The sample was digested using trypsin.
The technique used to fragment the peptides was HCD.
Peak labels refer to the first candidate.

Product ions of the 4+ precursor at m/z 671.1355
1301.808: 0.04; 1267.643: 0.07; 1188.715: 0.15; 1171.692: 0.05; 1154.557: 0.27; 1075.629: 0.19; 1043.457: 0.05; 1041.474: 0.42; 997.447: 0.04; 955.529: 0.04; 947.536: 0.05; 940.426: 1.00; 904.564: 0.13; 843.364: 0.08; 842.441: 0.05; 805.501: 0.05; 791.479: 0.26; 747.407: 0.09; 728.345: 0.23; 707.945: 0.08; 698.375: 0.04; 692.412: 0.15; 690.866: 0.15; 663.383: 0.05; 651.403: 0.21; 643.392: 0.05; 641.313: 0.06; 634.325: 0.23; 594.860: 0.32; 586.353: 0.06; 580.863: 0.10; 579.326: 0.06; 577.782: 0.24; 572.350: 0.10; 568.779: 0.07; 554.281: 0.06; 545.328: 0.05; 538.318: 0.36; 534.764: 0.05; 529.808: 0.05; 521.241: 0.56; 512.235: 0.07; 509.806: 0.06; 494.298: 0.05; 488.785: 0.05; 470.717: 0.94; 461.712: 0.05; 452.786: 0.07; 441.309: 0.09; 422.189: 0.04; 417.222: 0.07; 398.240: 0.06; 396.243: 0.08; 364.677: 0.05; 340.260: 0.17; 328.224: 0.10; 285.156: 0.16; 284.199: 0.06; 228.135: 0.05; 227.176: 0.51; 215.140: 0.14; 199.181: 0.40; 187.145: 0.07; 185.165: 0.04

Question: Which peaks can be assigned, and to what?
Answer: 940.426 = y8, 470.717 = y8(2+), 521.241 = y9(2+), 227.176 = internal LL, 1041.474 = y9, 199.181 = internal LL-CO, 538.318 = b10(2+), 594.860 = b11(2+), 1154.557 = y10, 791.479 = b7, 577.782 = y10(2+), 728.345 = y6, 634.325 = y11(2+), 651.403 = b12(2+), 1075.629 = b10, 340.260 = internal LLL, 285.156 = internal LNG, 690.866 = y12(2+), 692.412 = b6, 1188.715 = b11, 215.140 = internal IT, 904.564 = b8, 328.224 = internal IIT, 747.407 = y13(2+), 441.309 = internal LIIT, 396.243 = b7(2+), 707.945 = b13(2+), 452.786 = b8(2+), 417.222 = y3, 187.145 = internal IT-CO, 1267.643 = y11, 568.779 = y10-H2O(2+), 512.235 = y9-H2O(2+), 579.326 = b5, 398.240 = internal LNGL, 509.806 = b9(2+), 554.281 = y4, 284.199 = internal GLL, 586.353 = b11-NH3(2+), 641.313 = y5, 529.808 = b10-NH3(2+), 1171.692 = b11-NH3, 461.712 = y8-H2O(2+), 228.135 = internal LN, 364.677 = y6(2+), 422.189 = y7(2+), 1301.808 = b12

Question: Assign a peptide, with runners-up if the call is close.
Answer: KAHELLVLNGLLLIITPDSSHQNR
Estimated probability: 0.99
Competing matches: none

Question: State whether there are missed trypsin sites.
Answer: Yes, 1: after K1.